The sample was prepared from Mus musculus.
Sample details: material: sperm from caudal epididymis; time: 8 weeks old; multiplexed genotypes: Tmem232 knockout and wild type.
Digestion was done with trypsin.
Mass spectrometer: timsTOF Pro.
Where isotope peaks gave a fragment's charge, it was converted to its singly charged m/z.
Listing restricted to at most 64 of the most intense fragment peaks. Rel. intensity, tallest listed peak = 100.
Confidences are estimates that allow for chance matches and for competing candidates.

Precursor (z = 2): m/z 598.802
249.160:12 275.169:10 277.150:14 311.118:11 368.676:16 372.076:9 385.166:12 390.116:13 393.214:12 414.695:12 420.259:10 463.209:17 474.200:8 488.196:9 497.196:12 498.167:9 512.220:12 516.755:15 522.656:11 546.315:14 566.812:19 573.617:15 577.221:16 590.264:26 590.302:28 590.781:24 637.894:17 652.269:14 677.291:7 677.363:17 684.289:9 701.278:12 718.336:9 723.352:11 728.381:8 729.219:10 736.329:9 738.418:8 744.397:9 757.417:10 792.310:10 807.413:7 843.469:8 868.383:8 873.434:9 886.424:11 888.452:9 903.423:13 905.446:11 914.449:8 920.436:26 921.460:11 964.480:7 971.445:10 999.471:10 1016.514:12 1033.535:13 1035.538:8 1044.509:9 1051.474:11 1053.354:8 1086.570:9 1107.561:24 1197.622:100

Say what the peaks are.
y(2) +QK at 275.169 | y(5) +ASI at 546.315 | y(6) +M at 677.363 | y(8) +NE at 920.436 | y(9) +L at 1033.535 | b(2) +YL at 277.150 | y(8)-NH3 at 903.423 | y(9)-NH3 at 1016.514 | b(7)-NH3 at 792.310 | a(2) at 249.160

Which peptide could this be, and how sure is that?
{"YLNEMASIQK": 0.99}

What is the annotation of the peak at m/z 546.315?
Peak m/z 546.315 -> y(5): the last 5 residues (ASIQK), charge 1+.

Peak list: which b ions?
b2.

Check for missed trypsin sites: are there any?
No.

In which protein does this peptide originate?
Sperm flagellar protein 2 (Spef2, Q8C9J3), residues 1304 to 1313.